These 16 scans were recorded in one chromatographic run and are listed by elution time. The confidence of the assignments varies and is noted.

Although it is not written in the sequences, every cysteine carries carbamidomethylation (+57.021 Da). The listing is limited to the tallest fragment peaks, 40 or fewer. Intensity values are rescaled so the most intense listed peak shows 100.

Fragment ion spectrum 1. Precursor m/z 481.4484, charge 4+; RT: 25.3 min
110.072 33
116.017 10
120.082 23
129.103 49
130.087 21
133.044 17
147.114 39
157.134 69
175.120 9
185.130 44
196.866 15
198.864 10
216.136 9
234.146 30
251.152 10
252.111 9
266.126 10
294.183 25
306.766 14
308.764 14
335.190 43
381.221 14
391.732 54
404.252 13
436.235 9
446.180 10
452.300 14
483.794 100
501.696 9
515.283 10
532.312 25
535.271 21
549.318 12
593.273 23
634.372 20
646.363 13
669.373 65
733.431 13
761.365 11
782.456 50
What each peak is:
m/z 110.07: imm(H)
m/z 535.27: y4
m/z 133.04: imm(C(cam))
m/z 761.37: y6
m/z 501.70: b8^2
m/z 175.12: y1
m/z 252.11: b2
Plausible peptides:
* NHHHMGCQCPECSLR [0.90]
Calculated monoisotopic mass: 1921.7553 Da; Backbone bonds with an ion: 5 of 14; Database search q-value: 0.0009; Protein: Uncharacterized protein (CAALFM_C200760CA, Q5AD19)

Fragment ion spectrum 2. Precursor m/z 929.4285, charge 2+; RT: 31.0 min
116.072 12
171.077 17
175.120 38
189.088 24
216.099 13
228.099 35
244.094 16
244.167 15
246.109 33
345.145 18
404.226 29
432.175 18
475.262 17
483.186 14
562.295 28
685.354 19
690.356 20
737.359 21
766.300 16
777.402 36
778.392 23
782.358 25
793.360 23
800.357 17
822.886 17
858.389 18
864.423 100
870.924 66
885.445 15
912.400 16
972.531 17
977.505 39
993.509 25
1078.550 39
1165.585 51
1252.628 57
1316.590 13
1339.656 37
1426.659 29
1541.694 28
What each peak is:
m/z 864.42: y9
m/z 1252.63: y13
m/z 1165.59: y12
m/z 977.51: y10
m/z 1078.55: y11
m/z 175.12: y1
m/z 1339.66: y14
m/z 228.10: b3-H2O
m/z 246.11: b3
m/z 404.23: y4
m/z 562.30: y6
m/z 1541.69: y16
m/z 189.09: b2
m/z 690.36: y7
m/z 432.18: b5
m/z 345.15: int TGAD
m/z 171.08: b2-H2O
m/z 475.26: y5
m/z 244.09: int GAD
m/z 216.10: int SQ
Plausible peptides:
* STGADSSSSTLSSQSASAAR [0.99]
Calculated monoisotopic mass: 1856.8348 Da; Backbone bonds with an ion: 15 of 19; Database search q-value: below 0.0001; Protein: Inositol phosphorylceramide synthase regulatory subunit KEI1 (CAALFM_C110960WA, A0A1D8PEZ7)

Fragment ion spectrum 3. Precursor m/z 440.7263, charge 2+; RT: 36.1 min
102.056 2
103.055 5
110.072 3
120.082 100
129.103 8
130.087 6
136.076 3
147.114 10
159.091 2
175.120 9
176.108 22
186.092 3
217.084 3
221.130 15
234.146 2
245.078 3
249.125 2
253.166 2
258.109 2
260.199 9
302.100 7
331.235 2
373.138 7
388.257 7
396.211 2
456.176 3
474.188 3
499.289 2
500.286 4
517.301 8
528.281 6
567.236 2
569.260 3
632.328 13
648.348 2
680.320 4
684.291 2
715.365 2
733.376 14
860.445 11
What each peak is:
m/z 120.08: imm(F)
m/z 221.13: a2
m/z 733.38: y7
m/z 632.33: y6
m/z 147.11: y1
m/z 260.20: y2
m/z 129.10: y1-H2O
m/z 517.30: y5
m/z 373.14: int DEGA
m/z 302.10: int DEG
m/z 388.26: y4
m/z 130.09: y1-NH3
m/z 217.08: int TD
m/z 245.08: int DE
m/z 258.11: int EGA
m/z 331.24: y3
m/z 249.13: b2
m/z 102.06: imm(E)
m/z 499.29: y5-H2O
m/z 715.37: y7-H2O
Plausible peptides:
* FTDEGALK [0.99]
Calculated monoisotopic mass: 879.4338 Da; Backbone bonds with an ion: 7 of 7; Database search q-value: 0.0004; Protein: Multifunctional fusion protein (PUT2, Q5AK46)

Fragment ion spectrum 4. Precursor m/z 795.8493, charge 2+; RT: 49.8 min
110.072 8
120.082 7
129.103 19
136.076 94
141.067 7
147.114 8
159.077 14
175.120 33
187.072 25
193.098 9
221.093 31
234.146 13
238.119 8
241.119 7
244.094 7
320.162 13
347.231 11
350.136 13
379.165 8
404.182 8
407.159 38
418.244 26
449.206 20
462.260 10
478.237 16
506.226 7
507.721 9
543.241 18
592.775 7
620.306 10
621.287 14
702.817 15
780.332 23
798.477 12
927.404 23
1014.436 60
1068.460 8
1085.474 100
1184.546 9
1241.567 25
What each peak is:
m/z 1085.47: y9
m/z 136.08: imm(Y)
m/z 1014.44: y8
m/z 407.16: b4
m/z 175.12: y1
m/z 221.09: int YG
m/z 418.24: y3
m/z 187.07: b2
m/z 1241.57: y11
m/z 927.40: y7
m/z 780.33: y6
m/z 449.21: int EYGV
m/z 543.24: y9^2
m/z 702.82: y12^2
m/z 159.08: a2
m/z 621.29: y11^2
m/z 320.16: int YGV
m/z 350.14: b3
m/z 620.31: y5
m/z 1184.55: y10
m/z 193.10: int YG-CO
m/z 507.72: y8^2
m/z 379.17: a4
m/z 120.08: imm(F)
m/z 506.23: b5
m/z 592.78: y10^2
Plausible peptides:
* GEYGVASFCSDKDR [0.99]
Calculated monoisotopic mass: 1589.6780 Da; Backbone bonds with an ion: 10 of 13; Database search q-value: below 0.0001; Protein: pH-responsive protein 1 (PHR1, P43076)

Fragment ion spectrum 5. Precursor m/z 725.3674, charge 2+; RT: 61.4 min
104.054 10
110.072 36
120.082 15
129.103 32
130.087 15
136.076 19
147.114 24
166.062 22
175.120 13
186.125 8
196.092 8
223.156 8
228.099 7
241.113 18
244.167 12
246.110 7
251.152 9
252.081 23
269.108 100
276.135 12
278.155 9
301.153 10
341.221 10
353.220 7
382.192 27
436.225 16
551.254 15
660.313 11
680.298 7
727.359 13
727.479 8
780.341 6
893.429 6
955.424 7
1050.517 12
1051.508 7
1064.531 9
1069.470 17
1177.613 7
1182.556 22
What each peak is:
m/z 129.10: y1-H2O
m/z 147.11: y1
m/z 136.08: imm(Y)
m/z 130.09: y1-NH3
m/z 244.17: y2
m/z 1050.52: y9
m/z 301.15: b3
Plausible peptides:
* VSNVENYAIDTPK [0.90]
Calculated monoisotopic mass: 1448.7147 Da; Backbone bonds with an ion: 4 of 12; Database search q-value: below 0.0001; Protein: Pom152p (POM152, A0A1D8PG44)

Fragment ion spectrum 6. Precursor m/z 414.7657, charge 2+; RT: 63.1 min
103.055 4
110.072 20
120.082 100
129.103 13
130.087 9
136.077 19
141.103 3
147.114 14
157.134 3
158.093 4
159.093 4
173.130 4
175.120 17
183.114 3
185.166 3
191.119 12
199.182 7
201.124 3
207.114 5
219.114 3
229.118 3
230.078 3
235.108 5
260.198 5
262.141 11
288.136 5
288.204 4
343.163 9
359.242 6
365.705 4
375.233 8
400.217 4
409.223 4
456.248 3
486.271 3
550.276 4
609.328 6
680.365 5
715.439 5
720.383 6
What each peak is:
m/z 147.11: y1
m/z 129.10: y1-H2O
m/z 343.16: b3
m/z 130.09: y1-NH3
m/z 260.20: y2
m/z 715.44: y6
m/z 456.25: b4
Plausible peptides:
* INDLLIK [0.85]
Calculated monoisotopic mass: 827.5117 Da; Backbone bonds with an ion: 5 of 6; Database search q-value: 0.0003

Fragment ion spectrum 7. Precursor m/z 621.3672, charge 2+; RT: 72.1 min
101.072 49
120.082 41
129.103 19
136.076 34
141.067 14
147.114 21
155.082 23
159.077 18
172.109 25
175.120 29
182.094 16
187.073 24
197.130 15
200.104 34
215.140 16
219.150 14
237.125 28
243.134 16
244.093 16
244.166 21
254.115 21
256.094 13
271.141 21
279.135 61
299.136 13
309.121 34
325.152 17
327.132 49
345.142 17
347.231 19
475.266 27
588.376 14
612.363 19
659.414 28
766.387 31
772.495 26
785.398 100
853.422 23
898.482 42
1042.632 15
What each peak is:
m/z 101.07: a1
m/z 200.10: b2
m/z 659.41: y6
m/z 772.50: y7
m/z 172.11: a2
m/z 271.14: b3
m/z 254.12: b3-NH3
m/z 147.11: y1
m/z 612.36: parent-H2O^2
m/z 129.10: y1-H2O
m/z 347.23: y3
m/z 325.15: b4-NH3
m/z 182.09: b2-H2O
m/z 1042.63: y10
m/z 588.38: y5
Plausible peptides:
* QAAAQLAIQSLK [0.99]
Calculated monoisotopic mass: 1240.7139 Da; Backbone bonds with an ion: 7 of 11; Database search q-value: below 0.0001; Protein: Genetic interactor of prohibitin 7, mitochondrial (CAALFM_C703880CA, A0A1D8PRH4)
Likely interfering peptide: ADGTLYFSNVR/2 at m/z 621.81, with y1 175.12, b2 187.07, b3 244.09, b4 345.14, y4 475.27, y6 785.40, y7 898.48

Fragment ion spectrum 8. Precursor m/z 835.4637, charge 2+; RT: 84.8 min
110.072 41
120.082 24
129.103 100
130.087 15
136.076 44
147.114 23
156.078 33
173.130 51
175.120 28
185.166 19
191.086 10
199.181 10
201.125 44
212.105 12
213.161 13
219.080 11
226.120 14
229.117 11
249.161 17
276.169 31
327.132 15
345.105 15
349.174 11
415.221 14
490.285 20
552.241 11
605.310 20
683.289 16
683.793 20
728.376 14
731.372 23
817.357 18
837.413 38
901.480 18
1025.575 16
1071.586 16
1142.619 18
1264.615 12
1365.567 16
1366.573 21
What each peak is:
m/z 276.17: y2
m/z 175.12: y1
m/z 731.37: y6
m/z 185.17: a2
m/z 1142.62: y11
m/z 901.48: y8
m/z 1071.59: y10
m/z 415.22: b4
m/z 213.16: b2
Plausible peptides:
* LVSDIAGLGIPDKDTR [0.99]
Calculated monoisotopic mass: 1668.9046 Da; Backbone bonds with an ion: 8 of 15; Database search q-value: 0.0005; Protein: Msu1p (MSU1, A0A1D8PI61)

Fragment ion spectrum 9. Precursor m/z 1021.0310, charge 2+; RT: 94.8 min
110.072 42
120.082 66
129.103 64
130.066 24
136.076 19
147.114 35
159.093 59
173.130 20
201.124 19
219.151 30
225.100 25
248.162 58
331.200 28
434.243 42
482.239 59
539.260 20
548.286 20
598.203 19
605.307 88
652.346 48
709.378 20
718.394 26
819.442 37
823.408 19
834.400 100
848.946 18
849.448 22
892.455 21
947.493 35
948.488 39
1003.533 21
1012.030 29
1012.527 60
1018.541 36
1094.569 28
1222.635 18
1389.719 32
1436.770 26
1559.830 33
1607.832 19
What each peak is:
m/z 605.31: y5
m/z 129.10: y1-H2O
m/z 1012.53: parent-NH3^2
m/z 482.24: b4
m/z 159.09: imm(W)
m/z 248.16: y2
m/z 652.35: b6
m/z 110.07: imm(H)
m/z 434.24: y3
m/z 948.49: y8 M+1
m/z 819.44: y7
m/z 1018.54: y9
m/z 147.11: y1
m/z 947.49: y8
m/z 1559.83: y15
m/z 1389.72: y13
m/z 1012.03: parent-H2O^2
m/z 1094.57: b11
m/z 1436.77: b14
m/z 718.39: y6
m/z 225.10: int SH
m/z 849.45: y16^2 M+1
m/z 892.46: y17^2
m/z 548.29: y4
m/z 539.26: b5
m/z 173.13: int SI-CO
m/z 823.41: b8
m/z 201.12: int SI
m/z 1607.83: b16
m/z 1222.64: b12
m/z 848.95: y16^2
Plausible peptides:
* KESHGLGNSIAQTIGNWTK [0.99]
Calculated monoisotopic mass: 2040.0389 Da; Backbone bonds with an ion: 15 of 18; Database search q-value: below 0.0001; Protein: Protein FMP52, mitochondrial (FMP52, Q5AP65)

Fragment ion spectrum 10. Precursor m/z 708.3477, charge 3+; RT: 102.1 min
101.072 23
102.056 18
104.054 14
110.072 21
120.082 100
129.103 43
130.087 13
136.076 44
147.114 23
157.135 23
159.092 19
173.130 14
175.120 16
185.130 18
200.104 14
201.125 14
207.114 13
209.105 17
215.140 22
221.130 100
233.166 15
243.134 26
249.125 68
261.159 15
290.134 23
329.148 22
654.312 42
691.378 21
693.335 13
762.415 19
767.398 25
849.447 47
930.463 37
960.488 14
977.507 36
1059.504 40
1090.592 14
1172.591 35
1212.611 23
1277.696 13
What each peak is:
m/z 120.08: imm(F)
m/z 136.08: imm(Y)
m/z 129.10: y1-H2O
m/z 147.11: y1
m/z 101.07: imm(Q)
m/z 110.07: imm(H)
m/z 102.06: imm(E)
m/z 207.11: a2
m/z 130.09: y1-NH3
Plausible peptides:
* FSELSGIEYDQLLESHQK [0.60]
* SDMYTDSETNEVKFTKVK selected as M+1 [0.05]

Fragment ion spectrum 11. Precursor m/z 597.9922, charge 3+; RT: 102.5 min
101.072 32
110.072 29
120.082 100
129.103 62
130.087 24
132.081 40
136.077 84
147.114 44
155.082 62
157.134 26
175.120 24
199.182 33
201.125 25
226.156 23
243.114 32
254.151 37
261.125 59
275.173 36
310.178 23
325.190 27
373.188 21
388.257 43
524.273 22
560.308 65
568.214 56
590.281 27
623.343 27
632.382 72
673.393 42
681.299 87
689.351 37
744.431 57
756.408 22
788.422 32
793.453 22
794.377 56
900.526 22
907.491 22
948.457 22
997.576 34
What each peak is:
m/z 681.30: b6
m/z 560.31: y6
m/z 129.10: y1-H2O
m/z 155.08: int PG
m/z 744.43: y8
m/z 568.21: b5
m/z 794.38: b7
m/z 147.11: y1
m/z 388.26: y4
m/z 673.39: y7
m/z 254.15: int PGV
m/z 275.17: y3
m/z 997.58: y11
m/z 110.07: imm(H)
m/z 325.19: int PGVA
m/z 201.13: y2-NH3
m/z 130.09: y1-NH3
m/z 948.46: b9
m/z 524.27: b10^2
m/z 900.53: y10
Plausible peptides:
* DSNHNLLPGVAIGDIGAK selected as M+1 [0.90]
Calculated monoisotopic mass: 1789.9323 Da; Backbone bonds with an ion: 11 of 17

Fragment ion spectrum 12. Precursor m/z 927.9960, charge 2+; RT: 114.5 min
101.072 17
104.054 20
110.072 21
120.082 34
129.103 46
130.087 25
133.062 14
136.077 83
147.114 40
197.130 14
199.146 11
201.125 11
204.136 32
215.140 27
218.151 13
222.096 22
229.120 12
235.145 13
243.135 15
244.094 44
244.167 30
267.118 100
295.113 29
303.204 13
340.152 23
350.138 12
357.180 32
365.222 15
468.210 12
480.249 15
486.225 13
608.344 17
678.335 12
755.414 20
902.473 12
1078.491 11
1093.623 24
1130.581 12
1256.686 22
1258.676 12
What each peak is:
m/z 136.08: imm(Y)
m/z 129.10: y1-H2O
m/z 147.11: y1
m/z 357.18: int LDQ
m/z 204.14: y2
m/z 215.14: a2
m/z 130.09: y1-NH3
m/z 1093.62: y10
m/z 340.15: b3-H2O
m/z 1256.69: y11
m/z 110.07: imm(H)
m/z 101.07: imm(Q)
m/z 243.14: b2
m/z 303.20: y3
m/z 486.23: b4
m/z 468.21: b4-H2O
Plausible peptides:
* ELDQLYGPTWHVIVGK [0.90]
Calculated monoisotopic mass: 1853.9676 Da; Backbone bonds with an ion: 7 of 15; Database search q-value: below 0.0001; Protein: Dynein light chain (CAALFM_C201440CA, A0A1D8PGE0)
Likely interfering peptide: MYADDQDLFFKDFAK/2 at m/z 927.43, with y2 218.15, b2 295.11, y3 365.22, y4 480.25, y5 608.34, y6 755.41

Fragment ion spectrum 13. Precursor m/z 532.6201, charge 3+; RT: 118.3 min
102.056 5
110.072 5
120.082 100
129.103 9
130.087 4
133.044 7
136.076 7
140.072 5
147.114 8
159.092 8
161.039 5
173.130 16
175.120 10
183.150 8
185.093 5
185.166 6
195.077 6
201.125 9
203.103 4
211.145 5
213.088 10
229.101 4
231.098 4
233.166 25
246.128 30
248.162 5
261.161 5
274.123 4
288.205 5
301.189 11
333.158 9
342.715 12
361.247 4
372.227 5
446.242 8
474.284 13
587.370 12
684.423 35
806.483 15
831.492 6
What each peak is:
m/z 246.13: a2
m/z 301.19: y3
m/z 333.16: a3
m/z 129.10: y1-H2O
m/z 147.11: y1
m/z 159.09: imm(W)
m/z 133.04: a1
m/z 110.07: imm(H)
m/z 372.23: y4
m/z 130.09: y1-NH3
m/z 274.12: b2
Plausible peptides:
* CISILSNLWHAPGK [0.90]
Calculated monoisotopic mass: 1594.8290 Da; Backbone bonds with an ion: 4 of 13; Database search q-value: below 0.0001; Protein: Glutamate decarboxylase (GAD1, A0A1D8PF79)

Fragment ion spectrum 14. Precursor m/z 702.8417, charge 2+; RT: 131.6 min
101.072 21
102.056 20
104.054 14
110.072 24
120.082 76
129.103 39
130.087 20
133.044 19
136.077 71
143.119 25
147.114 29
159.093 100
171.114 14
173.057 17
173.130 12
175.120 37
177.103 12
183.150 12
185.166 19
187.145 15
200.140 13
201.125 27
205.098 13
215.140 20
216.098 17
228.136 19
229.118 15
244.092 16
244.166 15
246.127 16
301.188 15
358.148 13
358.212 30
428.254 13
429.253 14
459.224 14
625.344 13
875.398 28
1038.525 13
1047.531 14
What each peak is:
m/z 159.09: imm(W)
m/z 120.08: imm(F)
m/z 129.10: y1-H2O
m/z 358.21: y4
m/z 147.11: y1
m/z 102.06: imm(E)
m/z 130.09: y1-NH3
m/z 301.19: y3
m/z 1047.53: y9
m/z 358.15: b3
Plausible peptides:
* NGWWENFIGPGK [0.90]
Calculated monoisotopic mass: 1403.6622 Da; Backbone bonds with an ion: 4 of 11; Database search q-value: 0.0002; Protein: AB hydrolase-1 domain-containing protein (CAALFM_C111610CA, A0A1D8PFA3)

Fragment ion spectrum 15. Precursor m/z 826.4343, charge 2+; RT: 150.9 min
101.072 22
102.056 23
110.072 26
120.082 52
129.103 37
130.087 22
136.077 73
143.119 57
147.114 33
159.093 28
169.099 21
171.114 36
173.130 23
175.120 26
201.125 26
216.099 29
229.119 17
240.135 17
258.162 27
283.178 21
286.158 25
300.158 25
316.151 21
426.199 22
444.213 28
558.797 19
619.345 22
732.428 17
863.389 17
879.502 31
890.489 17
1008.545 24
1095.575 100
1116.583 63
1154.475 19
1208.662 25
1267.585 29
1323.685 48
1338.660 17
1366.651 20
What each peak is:
m/z 1095.58: y9
m/z 120.08: imm(F)
m/z 1323.69: y11
m/z 879.50: y7
m/z 216.10: b3
m/z 444.21: b5
m/z 175.12: y1
m/z 1208.66: y10
m/z 1008.55: y8
m/z 102.06: imm(E)
m/z 426.20: b5-H2O
m/z 619.35: y5
m/z 101.07: a2
m/z 316.15: int SID
m/z 732.43: y6
Plausible peptides:
* AGSIDISEFLTETIR [0.99]
Calculated monoisotopic mass: 1650.8465 Da; Backbone bonds with an ion: 9 of 14; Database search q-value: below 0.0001; Protein: ATP-dependent permease (ADP1, A0A1D8PT53)

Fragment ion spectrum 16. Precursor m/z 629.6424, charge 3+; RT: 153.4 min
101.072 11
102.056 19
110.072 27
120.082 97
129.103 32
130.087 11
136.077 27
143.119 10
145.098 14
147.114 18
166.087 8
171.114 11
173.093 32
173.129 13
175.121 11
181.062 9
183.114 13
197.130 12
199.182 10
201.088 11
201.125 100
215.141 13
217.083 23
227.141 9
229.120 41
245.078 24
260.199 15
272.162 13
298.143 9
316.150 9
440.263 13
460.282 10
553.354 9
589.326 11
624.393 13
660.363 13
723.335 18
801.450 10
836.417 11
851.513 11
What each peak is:
m/z 120.08: imm(F)
m/z 129.10: y1-H2O
m/z 110.07: imm(H)
m/z 245.08: b2
m/z 217.08: a2
m/z 102.06: imm(E)
m/z 147.11: y1
m/z 723.34: b6
m/z 260.20: y2
m/z 660.36: y6
m/z 130.09: y1-NH3
m/z 836.42: b7
m/z 589.33: y5
m/z 460.28: y4
m/z 316.15: a3
Plausible peptides:
* DEVLHEIFDEAEAELK [0.99]
Calculated monoisotopic mass: 1885.8945 Da; Backbone bonds with an ion: 8 of 15; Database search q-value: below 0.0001; Protein: V-type proton ATPase subunit E (VMA4, O94072)

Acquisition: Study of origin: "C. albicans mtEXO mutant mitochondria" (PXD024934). Source species: Candida albicans. Experimental condition: material: isolated mitochondria; extract: FASP trypsin digest. Digestion protease: trypsin. The instrument was LTQ Orbitrap Elite, and the fragmentation method was HCD.